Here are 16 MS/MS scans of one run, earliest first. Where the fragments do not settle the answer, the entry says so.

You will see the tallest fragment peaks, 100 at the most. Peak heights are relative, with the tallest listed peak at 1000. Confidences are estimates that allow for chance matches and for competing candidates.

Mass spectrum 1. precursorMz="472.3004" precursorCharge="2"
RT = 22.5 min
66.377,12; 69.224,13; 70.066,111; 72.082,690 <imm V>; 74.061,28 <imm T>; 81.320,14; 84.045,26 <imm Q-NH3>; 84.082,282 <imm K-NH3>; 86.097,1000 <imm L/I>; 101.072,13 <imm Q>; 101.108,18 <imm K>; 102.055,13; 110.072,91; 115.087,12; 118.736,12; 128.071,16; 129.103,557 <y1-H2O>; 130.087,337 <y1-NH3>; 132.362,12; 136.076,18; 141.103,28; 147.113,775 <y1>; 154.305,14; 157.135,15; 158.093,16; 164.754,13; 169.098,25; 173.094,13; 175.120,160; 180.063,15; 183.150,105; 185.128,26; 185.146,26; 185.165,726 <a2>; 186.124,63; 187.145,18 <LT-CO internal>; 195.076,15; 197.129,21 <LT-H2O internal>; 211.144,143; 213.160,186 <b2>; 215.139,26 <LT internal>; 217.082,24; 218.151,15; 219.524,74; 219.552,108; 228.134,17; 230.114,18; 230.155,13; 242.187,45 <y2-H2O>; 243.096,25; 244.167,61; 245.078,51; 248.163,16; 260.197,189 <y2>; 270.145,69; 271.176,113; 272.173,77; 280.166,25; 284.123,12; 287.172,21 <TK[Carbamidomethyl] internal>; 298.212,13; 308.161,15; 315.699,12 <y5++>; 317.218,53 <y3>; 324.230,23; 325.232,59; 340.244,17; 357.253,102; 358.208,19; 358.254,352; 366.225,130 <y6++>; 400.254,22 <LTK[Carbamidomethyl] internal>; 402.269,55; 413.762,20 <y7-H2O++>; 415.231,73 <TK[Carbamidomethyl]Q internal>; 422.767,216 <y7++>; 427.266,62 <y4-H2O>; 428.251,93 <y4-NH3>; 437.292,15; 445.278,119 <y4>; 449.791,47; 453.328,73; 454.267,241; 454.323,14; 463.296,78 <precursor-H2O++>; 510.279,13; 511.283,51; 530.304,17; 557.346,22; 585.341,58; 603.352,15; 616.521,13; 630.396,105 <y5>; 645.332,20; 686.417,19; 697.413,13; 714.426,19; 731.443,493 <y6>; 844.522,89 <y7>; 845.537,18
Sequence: VLTK[Carbamidomethyl]QGLK (very likely, 90%)
Theoretical neutral mass: 942.5862 Da
Matched intensity: 68%
Bond coverage: 7 of 7
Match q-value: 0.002
Source protein: Dihydrolipoyl dehydrogenase (Dld, Q9VVL7)

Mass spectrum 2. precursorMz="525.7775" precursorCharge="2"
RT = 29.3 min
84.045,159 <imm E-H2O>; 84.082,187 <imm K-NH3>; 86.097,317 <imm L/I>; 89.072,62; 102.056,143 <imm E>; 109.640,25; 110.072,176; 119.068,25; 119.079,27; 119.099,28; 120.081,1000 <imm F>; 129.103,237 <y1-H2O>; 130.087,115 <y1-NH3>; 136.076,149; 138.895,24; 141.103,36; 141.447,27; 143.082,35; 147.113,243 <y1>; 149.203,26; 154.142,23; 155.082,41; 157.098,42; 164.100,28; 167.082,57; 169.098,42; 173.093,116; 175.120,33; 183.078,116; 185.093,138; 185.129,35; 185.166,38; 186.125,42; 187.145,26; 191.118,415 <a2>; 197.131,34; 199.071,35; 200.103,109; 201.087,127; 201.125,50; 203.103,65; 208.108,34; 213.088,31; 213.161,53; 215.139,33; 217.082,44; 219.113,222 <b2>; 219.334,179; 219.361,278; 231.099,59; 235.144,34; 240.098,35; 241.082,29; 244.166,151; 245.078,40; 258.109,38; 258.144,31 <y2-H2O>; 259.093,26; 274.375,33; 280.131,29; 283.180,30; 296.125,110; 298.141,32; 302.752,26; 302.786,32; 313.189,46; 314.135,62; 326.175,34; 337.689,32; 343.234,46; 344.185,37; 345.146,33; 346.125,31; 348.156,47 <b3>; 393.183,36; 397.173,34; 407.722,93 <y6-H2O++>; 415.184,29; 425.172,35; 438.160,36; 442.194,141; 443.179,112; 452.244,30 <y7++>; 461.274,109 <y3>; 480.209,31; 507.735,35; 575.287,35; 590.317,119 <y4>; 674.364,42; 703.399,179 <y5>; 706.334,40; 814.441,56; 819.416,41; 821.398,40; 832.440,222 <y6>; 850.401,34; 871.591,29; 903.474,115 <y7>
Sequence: FAELEK[Carbamidomethyl]EK (likely, 75%)

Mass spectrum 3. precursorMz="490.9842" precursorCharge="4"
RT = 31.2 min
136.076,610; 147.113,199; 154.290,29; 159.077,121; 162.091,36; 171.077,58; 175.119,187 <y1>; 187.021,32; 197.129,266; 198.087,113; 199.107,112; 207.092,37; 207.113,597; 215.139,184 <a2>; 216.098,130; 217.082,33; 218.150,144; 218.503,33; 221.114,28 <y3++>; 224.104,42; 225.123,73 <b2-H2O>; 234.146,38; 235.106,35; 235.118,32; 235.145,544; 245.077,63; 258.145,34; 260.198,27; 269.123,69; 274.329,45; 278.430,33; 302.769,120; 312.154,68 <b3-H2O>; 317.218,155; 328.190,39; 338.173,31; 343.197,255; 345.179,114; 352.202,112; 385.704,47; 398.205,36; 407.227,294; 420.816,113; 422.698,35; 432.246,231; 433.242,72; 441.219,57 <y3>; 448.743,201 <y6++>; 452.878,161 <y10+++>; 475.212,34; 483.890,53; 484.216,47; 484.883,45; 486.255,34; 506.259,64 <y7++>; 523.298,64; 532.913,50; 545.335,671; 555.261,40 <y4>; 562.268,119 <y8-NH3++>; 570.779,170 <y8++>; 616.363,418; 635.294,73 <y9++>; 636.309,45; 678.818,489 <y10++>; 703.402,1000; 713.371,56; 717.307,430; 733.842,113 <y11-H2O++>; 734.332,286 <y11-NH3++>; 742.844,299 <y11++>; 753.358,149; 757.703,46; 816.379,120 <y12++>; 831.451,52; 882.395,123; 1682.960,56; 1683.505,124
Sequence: ELSFQSEEDRK[Carbamidomethyl]NHER (likely, 75%)

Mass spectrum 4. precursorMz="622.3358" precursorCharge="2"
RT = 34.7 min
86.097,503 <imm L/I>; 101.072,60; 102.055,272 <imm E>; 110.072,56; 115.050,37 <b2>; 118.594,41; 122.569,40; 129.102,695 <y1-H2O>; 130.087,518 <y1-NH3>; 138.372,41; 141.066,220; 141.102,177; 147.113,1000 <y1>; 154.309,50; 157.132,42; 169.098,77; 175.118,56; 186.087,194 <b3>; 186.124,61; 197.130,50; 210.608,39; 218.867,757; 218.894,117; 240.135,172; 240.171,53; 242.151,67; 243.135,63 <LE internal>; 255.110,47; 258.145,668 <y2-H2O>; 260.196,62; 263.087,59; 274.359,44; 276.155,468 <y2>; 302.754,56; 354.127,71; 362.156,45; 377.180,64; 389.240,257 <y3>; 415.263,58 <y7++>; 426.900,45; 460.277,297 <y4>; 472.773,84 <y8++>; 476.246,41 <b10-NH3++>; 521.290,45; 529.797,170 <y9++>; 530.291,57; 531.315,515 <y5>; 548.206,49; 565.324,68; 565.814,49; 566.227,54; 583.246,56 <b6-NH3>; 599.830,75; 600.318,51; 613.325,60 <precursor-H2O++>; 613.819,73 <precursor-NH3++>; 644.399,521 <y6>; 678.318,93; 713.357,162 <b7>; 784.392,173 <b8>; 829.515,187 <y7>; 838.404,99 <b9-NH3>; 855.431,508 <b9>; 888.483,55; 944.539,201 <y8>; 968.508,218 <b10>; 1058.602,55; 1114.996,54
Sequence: GGANDK[Carbamidomethyl]IAALEK (likely, 75%)

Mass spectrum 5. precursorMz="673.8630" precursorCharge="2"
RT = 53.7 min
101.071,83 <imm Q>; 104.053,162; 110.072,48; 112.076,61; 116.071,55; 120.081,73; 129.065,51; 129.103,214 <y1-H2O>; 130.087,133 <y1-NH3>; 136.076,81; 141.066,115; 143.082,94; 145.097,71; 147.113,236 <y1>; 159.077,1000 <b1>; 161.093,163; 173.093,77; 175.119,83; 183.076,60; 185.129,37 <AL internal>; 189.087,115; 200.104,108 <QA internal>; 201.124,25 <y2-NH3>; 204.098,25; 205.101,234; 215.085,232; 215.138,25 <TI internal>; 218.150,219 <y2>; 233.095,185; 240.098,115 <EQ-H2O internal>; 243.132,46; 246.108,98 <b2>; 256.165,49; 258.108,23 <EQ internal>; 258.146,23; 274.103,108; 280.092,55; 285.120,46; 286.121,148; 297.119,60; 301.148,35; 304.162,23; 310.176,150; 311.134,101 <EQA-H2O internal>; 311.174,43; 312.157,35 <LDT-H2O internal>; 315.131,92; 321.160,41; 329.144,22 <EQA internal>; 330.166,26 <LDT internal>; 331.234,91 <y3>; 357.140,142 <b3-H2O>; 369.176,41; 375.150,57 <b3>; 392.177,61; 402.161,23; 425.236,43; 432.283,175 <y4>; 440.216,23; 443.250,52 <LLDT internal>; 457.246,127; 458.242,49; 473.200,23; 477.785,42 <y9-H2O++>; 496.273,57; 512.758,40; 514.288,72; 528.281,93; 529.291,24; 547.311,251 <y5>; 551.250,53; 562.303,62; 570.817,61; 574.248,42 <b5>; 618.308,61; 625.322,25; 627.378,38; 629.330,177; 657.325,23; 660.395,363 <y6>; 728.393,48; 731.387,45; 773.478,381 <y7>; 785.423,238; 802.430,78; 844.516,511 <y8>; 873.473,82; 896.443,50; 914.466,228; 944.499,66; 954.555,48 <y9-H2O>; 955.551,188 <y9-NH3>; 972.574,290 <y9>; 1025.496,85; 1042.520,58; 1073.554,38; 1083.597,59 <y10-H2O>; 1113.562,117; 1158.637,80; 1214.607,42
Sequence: [Carbamidomethyl]-TSEQALLDTIAK (likely, 80%) or TSE[Carbamidomethyl]QALLDTIAK (long shot, 10%)
Source protein: ATP synthase subunit alpha, mitochondrial (blw, P35381)

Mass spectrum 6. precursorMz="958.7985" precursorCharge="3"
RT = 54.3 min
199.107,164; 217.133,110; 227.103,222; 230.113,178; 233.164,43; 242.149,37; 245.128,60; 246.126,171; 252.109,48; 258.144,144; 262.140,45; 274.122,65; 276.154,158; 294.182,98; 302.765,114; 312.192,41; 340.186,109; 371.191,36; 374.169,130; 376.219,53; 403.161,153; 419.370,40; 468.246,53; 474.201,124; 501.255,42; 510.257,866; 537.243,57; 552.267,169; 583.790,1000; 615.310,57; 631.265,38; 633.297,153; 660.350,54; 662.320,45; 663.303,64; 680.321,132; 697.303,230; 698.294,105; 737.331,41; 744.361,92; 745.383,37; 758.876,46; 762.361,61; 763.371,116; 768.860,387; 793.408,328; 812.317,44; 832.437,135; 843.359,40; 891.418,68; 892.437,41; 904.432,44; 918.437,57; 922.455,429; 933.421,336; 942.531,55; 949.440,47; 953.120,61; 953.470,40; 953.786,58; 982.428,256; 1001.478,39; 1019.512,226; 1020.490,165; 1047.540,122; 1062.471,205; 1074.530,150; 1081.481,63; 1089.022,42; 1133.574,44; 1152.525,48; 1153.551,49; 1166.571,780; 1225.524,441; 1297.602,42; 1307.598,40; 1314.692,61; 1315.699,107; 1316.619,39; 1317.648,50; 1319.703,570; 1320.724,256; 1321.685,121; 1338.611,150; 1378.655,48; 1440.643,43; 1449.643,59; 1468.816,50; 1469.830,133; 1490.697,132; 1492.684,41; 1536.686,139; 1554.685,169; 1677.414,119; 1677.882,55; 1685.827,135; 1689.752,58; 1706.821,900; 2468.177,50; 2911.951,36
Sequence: no peptide assigned

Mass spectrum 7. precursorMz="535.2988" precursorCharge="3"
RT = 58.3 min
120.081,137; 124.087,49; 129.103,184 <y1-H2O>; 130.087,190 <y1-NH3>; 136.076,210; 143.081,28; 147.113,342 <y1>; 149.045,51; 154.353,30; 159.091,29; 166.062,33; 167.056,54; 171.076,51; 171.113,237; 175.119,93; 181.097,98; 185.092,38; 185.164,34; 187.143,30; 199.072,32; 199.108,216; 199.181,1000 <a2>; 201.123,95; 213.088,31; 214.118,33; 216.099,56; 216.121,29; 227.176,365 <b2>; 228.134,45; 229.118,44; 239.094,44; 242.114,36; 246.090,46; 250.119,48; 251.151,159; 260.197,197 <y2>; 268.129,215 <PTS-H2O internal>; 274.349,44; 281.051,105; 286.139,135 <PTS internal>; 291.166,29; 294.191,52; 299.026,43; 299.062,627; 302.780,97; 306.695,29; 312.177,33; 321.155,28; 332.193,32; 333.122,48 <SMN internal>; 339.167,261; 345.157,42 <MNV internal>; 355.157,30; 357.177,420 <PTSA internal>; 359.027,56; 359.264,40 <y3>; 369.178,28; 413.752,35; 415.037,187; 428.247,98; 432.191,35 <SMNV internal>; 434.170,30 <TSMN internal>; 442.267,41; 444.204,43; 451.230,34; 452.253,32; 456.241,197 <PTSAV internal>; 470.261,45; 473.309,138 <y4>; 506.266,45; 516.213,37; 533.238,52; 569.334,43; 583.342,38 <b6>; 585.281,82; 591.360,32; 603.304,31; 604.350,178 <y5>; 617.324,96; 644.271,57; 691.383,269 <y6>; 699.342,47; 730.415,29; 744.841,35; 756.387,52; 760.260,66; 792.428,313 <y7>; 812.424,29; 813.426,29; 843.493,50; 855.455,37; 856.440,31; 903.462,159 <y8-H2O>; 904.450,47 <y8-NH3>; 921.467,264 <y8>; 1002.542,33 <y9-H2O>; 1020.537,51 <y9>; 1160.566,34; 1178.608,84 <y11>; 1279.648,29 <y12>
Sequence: IIPTSAVETSMNVIK as its M+1 isotope (near certain, 99%)
Theoretical neutral mass: 1601.8698 Da
Matched intensity: 50%
Bond coverage: 12 of 14
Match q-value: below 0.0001
Source protein: Titin (sls, Q9I7U4)

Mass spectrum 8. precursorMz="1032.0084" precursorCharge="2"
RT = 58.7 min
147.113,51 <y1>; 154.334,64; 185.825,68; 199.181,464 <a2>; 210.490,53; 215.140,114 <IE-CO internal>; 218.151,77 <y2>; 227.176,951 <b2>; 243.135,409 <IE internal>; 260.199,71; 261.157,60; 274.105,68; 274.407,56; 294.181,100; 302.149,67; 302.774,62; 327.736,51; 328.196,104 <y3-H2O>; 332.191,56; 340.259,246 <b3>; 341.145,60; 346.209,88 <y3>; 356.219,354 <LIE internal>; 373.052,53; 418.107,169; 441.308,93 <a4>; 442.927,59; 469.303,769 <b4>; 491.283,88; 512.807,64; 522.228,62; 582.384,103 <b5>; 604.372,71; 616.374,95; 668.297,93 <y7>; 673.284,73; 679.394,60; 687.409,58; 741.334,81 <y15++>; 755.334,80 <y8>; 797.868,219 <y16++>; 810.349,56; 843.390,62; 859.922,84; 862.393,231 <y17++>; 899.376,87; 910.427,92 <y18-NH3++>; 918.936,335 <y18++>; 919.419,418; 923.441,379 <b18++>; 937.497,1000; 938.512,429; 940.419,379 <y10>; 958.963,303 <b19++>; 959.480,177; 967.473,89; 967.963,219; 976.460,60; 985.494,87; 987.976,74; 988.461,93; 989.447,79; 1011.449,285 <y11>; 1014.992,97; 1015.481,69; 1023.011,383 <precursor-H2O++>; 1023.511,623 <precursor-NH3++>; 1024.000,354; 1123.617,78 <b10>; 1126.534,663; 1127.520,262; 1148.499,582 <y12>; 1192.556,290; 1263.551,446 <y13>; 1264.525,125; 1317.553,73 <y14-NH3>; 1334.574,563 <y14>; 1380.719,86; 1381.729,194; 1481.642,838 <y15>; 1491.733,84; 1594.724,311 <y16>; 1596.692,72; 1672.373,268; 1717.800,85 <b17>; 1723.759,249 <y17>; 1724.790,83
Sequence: LLIEIFADHAGQSGGGEQAK, carrying a sodium ion in place of a proton (+21.982 Da) at an undetermined site (very likely, 90%)

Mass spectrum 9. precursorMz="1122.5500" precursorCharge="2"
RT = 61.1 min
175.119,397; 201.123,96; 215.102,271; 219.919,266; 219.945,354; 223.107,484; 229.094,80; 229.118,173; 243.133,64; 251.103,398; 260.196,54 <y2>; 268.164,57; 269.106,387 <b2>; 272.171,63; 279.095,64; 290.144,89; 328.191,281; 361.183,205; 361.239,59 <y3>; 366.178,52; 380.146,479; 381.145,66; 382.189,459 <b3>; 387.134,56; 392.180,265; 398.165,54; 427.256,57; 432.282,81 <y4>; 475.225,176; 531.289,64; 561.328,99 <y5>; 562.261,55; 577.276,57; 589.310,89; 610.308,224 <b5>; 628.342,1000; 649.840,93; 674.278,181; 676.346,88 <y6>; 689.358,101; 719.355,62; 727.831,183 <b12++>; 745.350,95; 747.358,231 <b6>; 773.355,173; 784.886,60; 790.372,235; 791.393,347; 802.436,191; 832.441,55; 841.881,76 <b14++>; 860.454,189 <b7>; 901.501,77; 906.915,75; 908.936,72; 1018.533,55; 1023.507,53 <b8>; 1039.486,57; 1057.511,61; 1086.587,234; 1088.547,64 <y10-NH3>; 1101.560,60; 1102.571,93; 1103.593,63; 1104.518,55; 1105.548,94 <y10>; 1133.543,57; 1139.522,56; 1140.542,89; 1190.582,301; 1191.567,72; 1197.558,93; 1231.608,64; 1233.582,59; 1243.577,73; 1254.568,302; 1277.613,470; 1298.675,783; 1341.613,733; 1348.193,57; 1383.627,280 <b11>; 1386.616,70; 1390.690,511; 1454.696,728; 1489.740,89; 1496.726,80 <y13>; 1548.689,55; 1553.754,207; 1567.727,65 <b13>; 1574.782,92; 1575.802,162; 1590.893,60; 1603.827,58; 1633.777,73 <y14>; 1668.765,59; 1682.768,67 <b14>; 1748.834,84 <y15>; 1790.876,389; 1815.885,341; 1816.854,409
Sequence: MHLIDHIYDNMAIDEATIK as its M+1 isotope (near certain, 99%)
Theoretical neutral mass: 2242.0762 Da
Matched intensity: 17%
Bond coverage: 15 of 18
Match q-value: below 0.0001

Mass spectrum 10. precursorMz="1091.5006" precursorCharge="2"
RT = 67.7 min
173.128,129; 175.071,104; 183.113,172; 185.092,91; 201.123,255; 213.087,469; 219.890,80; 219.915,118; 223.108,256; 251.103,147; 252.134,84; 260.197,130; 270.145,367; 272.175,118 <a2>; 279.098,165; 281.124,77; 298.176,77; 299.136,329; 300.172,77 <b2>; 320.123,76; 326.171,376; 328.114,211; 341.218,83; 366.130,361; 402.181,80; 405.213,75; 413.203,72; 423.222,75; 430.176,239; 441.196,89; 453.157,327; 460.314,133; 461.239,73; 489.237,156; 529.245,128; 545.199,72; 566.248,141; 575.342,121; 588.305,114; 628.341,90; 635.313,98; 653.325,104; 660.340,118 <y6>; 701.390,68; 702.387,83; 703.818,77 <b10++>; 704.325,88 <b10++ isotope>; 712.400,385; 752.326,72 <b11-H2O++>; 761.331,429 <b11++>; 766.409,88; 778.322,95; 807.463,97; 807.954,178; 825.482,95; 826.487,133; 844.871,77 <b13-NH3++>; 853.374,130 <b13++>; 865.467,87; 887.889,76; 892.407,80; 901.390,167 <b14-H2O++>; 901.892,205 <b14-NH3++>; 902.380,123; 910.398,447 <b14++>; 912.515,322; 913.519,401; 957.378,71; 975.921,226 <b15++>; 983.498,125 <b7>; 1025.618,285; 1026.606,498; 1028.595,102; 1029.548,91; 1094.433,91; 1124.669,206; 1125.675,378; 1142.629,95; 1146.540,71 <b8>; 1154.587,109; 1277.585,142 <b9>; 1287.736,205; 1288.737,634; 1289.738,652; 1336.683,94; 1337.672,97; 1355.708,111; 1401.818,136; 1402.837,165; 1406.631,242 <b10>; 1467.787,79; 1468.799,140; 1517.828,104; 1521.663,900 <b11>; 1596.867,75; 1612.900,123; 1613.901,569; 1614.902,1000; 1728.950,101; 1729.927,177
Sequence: WLQHFRDYMEDPSNMVL as its M+1 isotope (near certain, 99%)
Theoretical neutral mass: 2179.9819 Da
Matched intensity: 20%
Bond coverage: 9 of 16
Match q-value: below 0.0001

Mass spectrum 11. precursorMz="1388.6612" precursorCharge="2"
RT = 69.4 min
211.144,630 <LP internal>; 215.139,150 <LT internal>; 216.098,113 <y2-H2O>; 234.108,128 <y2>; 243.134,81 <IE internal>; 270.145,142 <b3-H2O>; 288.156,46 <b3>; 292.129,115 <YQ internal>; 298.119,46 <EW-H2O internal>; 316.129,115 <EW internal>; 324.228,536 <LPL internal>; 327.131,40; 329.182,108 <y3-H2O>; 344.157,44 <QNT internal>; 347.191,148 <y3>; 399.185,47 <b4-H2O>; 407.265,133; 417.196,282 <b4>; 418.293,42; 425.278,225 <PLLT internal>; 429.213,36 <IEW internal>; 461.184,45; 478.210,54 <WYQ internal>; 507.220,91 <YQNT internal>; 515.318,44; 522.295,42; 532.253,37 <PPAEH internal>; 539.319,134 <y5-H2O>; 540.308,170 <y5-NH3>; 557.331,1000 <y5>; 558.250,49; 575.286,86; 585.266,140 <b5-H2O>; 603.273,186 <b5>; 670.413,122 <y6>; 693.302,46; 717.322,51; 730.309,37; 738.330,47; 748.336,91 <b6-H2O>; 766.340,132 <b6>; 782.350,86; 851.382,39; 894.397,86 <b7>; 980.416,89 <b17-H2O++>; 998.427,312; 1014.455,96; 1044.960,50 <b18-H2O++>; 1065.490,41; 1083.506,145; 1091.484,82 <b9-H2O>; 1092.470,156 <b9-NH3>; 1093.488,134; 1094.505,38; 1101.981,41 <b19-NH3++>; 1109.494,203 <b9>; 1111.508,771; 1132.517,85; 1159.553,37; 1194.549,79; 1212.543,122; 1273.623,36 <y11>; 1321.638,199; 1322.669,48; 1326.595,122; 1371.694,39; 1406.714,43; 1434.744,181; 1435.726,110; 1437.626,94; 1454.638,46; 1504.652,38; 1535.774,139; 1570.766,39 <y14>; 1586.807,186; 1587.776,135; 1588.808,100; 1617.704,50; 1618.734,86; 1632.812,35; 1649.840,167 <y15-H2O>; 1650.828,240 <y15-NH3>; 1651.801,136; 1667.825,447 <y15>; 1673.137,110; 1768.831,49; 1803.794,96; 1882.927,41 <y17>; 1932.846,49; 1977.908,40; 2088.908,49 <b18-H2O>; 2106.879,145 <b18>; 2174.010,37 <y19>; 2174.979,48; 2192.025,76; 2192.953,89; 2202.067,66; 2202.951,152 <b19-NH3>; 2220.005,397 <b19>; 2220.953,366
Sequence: SSIEWYQNTPPAEHSYSELPLLTN (near certain, 98%)
Theoretical neutral mass: 2775.3028 Da
Matched intensity: 58%
Bond coverage: 12 of 23
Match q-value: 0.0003

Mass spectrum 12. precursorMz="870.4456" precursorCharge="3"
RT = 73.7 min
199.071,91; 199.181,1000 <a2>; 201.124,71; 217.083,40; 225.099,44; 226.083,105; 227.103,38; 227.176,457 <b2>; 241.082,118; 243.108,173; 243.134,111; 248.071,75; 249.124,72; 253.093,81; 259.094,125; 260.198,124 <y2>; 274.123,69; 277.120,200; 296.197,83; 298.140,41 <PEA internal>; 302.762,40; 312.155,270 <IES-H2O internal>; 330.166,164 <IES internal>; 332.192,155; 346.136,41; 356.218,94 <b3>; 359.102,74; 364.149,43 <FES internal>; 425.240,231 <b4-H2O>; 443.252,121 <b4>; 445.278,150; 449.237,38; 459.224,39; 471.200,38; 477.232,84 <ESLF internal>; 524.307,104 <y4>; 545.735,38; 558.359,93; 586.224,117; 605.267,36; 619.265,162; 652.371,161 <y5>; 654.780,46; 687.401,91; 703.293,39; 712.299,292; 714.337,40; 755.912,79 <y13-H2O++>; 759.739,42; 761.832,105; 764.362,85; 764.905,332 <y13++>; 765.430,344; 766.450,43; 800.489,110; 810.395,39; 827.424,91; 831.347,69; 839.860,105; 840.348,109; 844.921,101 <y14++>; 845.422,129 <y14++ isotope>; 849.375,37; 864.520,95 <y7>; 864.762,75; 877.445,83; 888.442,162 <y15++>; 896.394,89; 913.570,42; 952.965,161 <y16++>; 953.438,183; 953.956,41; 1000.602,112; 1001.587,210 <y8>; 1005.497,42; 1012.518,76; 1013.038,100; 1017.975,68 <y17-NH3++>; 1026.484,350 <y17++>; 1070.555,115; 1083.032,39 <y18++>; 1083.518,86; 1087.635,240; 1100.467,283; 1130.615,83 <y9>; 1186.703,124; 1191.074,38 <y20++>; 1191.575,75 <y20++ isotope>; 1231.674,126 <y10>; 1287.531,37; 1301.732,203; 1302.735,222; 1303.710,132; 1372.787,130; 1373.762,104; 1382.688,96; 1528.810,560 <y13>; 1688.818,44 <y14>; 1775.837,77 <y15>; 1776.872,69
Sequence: LIESLFESC[Carbamidomethyl]PEATEHVIQTYIK as its M+2 isotope (near certain, 99%)
Theoretical neutral mass: 2606.2938 Da
Matched intensity: 45%
Bond coverage: 15 of 21
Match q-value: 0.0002
Source protein: Stretchin-Mlck, isoform U (Strn-Mlck, A0A0B4KG35)

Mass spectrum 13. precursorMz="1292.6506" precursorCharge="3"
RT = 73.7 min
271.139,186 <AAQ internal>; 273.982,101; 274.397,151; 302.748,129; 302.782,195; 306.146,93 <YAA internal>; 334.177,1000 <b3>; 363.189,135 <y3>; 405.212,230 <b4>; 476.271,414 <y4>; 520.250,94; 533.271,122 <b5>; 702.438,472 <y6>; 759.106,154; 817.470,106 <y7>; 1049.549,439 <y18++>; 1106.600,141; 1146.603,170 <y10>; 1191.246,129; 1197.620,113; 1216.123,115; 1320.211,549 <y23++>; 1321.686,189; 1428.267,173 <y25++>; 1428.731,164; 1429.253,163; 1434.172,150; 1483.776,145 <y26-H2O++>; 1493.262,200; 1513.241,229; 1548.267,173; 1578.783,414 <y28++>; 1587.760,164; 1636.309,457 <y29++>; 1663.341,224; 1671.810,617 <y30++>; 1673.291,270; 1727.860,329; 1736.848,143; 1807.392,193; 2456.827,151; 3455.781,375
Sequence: VYAAQADGDESEPIFALPLRDVYHASQNDLILDTK as its M+1 isotope (very likely, 90%)
Theoretical neutral mass: 3873.9061 Da
Matched intensity: 56%
Bond coverage: 13 of 34
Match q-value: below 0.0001
Source protein: Stretchin-Mlck, isoform R (Strn-Mlck, A1ZA73)

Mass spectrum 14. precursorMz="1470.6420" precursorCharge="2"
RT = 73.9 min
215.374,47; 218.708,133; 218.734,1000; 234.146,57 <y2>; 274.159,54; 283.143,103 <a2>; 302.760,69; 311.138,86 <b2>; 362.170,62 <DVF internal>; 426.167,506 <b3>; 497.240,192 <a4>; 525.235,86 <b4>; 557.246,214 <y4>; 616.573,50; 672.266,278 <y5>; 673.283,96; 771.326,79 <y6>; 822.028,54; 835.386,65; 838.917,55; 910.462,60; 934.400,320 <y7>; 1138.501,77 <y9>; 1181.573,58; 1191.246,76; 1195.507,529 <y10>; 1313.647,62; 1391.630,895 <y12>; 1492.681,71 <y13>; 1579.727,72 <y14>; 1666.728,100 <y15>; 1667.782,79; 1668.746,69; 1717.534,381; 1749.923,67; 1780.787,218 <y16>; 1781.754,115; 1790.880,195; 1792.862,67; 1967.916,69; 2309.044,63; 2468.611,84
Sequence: FYDVFDADSVNSSTPVGGFYVDC[Carbamidomethyl]YSK as its M+1 isotope (near certain, 99%)
Theoretical neutral mass: 2938.2644 Da
Matched intensity: 56%
Bond coverage: 15 of 25
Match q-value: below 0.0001
Source protein: LD37516p (Dmel\CG11771, Q9VC06)

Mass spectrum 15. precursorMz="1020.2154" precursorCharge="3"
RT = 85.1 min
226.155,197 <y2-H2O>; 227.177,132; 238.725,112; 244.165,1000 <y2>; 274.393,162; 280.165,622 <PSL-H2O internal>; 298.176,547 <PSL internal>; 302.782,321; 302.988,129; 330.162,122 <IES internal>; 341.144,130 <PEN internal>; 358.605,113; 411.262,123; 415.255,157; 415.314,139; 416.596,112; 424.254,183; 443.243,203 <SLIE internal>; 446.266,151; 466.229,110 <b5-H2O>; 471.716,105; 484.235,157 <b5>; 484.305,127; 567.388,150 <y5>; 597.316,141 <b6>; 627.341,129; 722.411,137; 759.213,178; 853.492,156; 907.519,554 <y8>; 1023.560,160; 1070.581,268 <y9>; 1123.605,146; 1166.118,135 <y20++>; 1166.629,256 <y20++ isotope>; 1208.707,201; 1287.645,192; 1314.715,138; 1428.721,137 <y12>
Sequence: GEPSLIESLIIAEYLDDKYPENPLLPK as its M+2 isotope (very likely, 90%)
Theoretical neutral mass: 3055.6005 Da
Matched intensity: 57%
Bond coverage: 8 of 26
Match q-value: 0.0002
Source protein: Glutathione S transferase O3 (GstO3, Q9VSL2)

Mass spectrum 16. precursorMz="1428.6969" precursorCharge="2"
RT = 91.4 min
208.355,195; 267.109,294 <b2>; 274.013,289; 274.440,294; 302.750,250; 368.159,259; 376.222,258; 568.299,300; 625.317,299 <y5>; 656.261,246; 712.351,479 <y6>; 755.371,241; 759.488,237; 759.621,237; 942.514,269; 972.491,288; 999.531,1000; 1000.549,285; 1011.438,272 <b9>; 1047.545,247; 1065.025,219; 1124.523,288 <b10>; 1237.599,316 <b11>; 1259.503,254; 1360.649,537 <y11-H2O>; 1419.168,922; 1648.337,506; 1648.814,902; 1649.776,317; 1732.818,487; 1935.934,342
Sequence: HESLQDETALLQLYQN[Deamidated]FLSTFETK (likely, 65%) or HESLQDETALLQLYQ[Deamidated]NFLSTFETK (long shot, 10%) or HESLQDETALLQ[Deamidated]LYQNFLSTFETK (long shot, 5%)
Source protein: 26S proteasome non-ATPase regulatory subunit 13 (Rpn9, Q7KMP8)

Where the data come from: The biological material was derived from Drosophila melanogaster. The sample: material: flight muscle. Proteins were subjected to digestion with trypsin. Fragment spectra were generated by HCD and measured on Q Exactive HF.